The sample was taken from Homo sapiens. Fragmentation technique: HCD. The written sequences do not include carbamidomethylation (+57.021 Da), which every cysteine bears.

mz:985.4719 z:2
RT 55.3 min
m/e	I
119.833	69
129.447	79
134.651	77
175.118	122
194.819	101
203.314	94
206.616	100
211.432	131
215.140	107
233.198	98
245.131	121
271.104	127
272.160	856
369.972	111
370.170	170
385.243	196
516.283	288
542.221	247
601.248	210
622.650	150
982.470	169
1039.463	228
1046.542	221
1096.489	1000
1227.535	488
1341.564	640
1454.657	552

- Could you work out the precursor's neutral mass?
  By the relation M = (m/z − 1.00728) × 2, M is 1968.929 Da.

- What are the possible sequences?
  TGILMLNMGGPETLGDVHD
P(correct): 0.99
Could also be: none

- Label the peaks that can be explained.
  1096.489 is y11; 272.160 is b3; 1341.564 is y13; 1454.657 is y14; 1227.535 is y12; 516.283 is b5; 542.221 is y5; 1039.463 is y10; 385.243 is b4; 370.170 is y3; 271.104 is y2; 245.131 is internal-LM; 215.140 is internal-TL